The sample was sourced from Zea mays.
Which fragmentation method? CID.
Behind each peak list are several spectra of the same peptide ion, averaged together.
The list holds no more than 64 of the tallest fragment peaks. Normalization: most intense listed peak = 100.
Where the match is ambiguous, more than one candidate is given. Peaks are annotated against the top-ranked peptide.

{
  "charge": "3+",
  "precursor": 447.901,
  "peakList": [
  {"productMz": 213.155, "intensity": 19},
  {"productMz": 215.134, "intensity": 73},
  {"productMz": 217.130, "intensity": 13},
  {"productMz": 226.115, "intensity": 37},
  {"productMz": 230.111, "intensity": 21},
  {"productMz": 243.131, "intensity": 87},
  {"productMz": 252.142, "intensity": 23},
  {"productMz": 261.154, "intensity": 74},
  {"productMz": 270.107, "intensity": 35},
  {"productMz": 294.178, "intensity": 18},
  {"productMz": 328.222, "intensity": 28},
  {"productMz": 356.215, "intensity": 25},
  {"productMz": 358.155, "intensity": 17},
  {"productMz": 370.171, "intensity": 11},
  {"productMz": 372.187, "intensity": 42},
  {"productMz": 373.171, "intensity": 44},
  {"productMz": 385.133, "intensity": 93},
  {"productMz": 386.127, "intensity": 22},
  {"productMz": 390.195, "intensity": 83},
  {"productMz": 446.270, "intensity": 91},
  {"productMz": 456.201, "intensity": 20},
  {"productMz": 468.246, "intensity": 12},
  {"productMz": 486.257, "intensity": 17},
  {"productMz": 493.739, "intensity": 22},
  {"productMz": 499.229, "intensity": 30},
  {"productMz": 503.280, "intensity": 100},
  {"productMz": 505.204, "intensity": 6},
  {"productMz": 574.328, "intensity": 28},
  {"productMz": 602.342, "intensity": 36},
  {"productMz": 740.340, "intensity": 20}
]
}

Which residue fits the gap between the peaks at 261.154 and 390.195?
Gap of 129.041 observed, consistent with residue mass 129.043 for glutamate (E).

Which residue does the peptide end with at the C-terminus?
Lysine (K)

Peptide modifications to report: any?
No, none to report.

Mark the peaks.
- 261.154: y2+
- 390.195: y3+
- 503.280: y4+
- 252.142: y4++
- 602.342: y5+
- 493.739: y9++
- 243.131: b2+
- 356.215: b3+
- 740.340: b7+
- 372.187: y3-H2O+
- 373.171: y3-NH3+
- 486.257: y4-NH3+
- 215.134: a2+
- 328.222: a3+
- 213.155: int. VL
- 270.107: int. PDG
- 385.133: int. PDGD

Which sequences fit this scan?
- LEIPDGDVLENK, probability 99%